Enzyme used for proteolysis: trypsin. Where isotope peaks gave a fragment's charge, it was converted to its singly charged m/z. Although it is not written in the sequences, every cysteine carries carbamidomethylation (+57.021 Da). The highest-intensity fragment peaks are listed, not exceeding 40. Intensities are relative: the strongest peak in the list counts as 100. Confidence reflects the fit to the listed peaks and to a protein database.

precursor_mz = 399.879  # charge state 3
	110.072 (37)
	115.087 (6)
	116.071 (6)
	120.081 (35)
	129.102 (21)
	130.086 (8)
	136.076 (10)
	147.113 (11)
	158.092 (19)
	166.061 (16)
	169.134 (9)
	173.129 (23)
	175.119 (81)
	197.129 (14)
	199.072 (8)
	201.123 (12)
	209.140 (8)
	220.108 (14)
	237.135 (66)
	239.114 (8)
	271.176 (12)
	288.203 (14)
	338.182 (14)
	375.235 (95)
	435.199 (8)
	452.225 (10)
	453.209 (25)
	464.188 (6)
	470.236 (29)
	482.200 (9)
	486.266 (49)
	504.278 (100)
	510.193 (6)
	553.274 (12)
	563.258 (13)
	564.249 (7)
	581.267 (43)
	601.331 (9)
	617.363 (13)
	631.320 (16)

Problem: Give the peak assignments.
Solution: 110.07 imm. H, 158.09 y1-NH3, 173.13 int(SI-CO), 175.12 y1, 201.12 int(SI), 209.14 a2, 237.14 b2, 239.11 int(HT), 271.18 y2-NH3, 288.20 y2, 338.18 b3, 375.24 y3, 435.20 b4-H2O, 453.21 b4, 482.20 int(HTDQ), 486.27 y4-H2O, 504.28 y4, 553.27 a5, 563.26 b5-H2O, 581.27 b5, 617.36 y5

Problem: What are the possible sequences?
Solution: VHTDQLESIR, 99%